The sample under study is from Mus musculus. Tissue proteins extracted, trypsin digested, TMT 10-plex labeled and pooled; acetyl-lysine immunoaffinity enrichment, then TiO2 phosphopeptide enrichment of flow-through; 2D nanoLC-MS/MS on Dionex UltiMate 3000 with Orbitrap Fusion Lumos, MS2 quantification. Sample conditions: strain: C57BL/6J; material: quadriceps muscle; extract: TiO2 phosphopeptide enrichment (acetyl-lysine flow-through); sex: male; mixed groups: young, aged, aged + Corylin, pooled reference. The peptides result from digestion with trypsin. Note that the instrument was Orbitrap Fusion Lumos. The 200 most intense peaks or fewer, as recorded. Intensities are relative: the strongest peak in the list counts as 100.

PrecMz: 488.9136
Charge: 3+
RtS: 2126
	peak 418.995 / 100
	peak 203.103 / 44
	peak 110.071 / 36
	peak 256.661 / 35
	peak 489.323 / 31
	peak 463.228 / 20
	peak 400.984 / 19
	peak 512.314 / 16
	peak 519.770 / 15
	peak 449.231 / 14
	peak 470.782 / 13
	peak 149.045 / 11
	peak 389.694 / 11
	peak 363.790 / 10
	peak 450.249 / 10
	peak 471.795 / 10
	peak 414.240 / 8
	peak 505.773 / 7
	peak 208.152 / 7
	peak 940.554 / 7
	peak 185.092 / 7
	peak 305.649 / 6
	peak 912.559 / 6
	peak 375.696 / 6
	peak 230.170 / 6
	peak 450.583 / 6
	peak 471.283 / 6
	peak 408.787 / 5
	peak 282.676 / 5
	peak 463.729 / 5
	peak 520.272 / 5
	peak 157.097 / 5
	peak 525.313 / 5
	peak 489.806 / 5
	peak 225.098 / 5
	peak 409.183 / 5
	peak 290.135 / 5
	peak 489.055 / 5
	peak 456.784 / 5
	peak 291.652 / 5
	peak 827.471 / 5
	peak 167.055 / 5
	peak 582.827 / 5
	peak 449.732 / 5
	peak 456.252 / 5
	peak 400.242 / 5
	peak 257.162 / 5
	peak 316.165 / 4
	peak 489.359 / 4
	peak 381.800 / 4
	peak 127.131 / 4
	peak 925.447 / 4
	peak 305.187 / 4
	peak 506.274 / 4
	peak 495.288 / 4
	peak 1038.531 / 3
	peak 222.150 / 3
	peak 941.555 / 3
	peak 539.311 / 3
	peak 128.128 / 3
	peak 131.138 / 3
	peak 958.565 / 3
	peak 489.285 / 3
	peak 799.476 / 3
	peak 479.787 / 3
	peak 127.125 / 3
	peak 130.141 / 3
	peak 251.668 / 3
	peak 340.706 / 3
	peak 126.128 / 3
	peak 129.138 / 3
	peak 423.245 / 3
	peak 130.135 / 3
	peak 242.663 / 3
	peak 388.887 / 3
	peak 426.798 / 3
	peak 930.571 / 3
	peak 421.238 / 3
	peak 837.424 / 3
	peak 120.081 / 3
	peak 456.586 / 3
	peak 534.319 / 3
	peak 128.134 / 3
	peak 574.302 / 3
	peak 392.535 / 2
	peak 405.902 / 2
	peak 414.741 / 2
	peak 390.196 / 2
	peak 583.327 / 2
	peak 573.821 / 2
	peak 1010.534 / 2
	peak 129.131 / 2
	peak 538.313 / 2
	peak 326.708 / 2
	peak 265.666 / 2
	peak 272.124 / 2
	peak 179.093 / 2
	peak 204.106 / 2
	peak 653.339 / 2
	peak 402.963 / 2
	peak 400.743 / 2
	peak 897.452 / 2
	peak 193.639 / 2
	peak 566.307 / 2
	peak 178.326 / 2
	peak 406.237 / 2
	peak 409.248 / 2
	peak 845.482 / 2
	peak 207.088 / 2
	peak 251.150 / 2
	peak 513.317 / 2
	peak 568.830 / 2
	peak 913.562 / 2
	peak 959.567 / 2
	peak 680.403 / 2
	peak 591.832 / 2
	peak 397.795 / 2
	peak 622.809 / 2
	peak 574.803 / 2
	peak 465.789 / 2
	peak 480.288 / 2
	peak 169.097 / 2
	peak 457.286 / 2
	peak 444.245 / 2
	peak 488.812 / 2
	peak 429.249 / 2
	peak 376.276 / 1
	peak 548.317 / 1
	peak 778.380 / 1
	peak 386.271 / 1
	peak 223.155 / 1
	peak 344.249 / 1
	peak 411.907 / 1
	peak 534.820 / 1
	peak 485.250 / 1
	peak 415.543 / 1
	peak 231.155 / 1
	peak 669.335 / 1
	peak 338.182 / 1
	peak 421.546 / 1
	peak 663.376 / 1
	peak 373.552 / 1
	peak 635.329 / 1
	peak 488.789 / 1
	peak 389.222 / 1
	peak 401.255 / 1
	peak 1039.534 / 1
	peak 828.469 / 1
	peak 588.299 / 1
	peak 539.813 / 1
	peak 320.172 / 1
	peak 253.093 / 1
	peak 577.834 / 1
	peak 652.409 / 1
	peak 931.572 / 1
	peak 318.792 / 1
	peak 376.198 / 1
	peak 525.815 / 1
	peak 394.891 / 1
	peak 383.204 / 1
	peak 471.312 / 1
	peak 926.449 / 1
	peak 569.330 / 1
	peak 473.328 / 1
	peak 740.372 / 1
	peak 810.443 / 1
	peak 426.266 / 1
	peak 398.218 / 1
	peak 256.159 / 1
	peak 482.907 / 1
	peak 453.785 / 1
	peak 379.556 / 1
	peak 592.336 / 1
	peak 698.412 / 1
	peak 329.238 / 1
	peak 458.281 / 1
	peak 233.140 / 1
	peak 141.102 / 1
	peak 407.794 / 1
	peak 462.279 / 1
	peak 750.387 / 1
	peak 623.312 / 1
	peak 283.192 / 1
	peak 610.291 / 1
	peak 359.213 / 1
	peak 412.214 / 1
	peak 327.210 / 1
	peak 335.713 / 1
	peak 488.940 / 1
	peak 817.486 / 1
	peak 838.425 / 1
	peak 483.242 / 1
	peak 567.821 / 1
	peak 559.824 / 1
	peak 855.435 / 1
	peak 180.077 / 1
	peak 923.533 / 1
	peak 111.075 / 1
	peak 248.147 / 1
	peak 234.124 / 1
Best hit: [+229.1629]-RGS[+79.9663]PAFLHSPS
ID confidence: 99%
Close rivals: none
Mods: a TMT 6/10/11-plex tag on the N-terminus and phosphorylation on S3
Chemical formula: C59[13C]4H99N17[15N]O20P
Calculated monoisotopic mass: 1463.7125 Da
Error: +4.4 ppm
Backbone bonds with an ion: 8 of 10
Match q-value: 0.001
Taxon: Mus musculus
Explained peaks:
imm H	110.071
imm H isotope	111.075
imm F	120.081
reporter	126.128
reporter	127.125
reporter	127.131
reporter	128.128
reporter	128.134
reporter	129.131
reporter	129.138
reporter	130.135
reporter	130.141
reporter	131.138
int(PA-CO)	141.102
int(PA)	169.097
y2-H2O	185.092
b1^2+	193.639
y2	203.103
y2 isotope	204.106
int(HS-H2O)	207.088
b2^2+	222.150
int(LH-CO)	223.155
int(HS)	225.098
intact tag	230.170
int(LH)	251.150
b3-H3PO4^2+	256.661
b3-H3PO4^2+ isotope	257.162
y3-H2O	272.124
y3	290.135
b4-H3PO4^2+	305.187
b3^2+	305.649
int(PAF)	316.165
int(LHS-H2O)	320.172
int(LHS)	338.182
b5-H3PO4^2+	340.706
b1	386.271
b5^2+	389.694
b5^2+ isotope	390.196
int(FLH)	398.218
y4-H2O	409.183
b6-H3PO4^2+	414.240
b6-H3PO4^2+ isotope	414.741
b2-NH3	426.266
int(PAFL)	429.249
precursor-H3PO4^3+	456.252
precursor-H3PO4^3+ isotope	456.586
b6^2+	463.228
b6^2+ isotope	463.729
b7-H3PO4^2+	470.782
b7-H3PO4^2+ isotope	471.283
precursor-H2O^3+	482.907
precursor-H2O^3+ isotope	483.242
int(FLHS)	485.250
b3-H3PO4	512.314
b3-H3PO4 isotope	513.317
b7^2+	519.770
b7^2+ isotope	520.272
b8-H3PO4^2+	539.311
b8-H3PO4^2+ isotope	539.813
int(PAFLH)	566.307
b9-H3PO4^2+	582.827
b9-H3PO4^2+ isotope	583.327
b8^2+	588.299
b3	610.291
b9-H2O^2+	622.809
b9-H2O^2+ isotope	623.312
int(PAFLHS)	653.339
y6-H2O	669.335
b5-H3PO4	680.403
y7-H2O	740.372
a5	750.387
b5	778.380
b6-H3PO4	827.471
b6-H3PO4 isotope	828.469
y8-H2O	837.424
y8-H2O isotope	838.425
y8	855.435
a6	897.452
b6	925.447
b6 isotope	926.449
b7-H3PO4	940.554
b7-H3PO4 isotope	941.555
a7	1010.534
b7	1038.531
b7 isotope	1039.534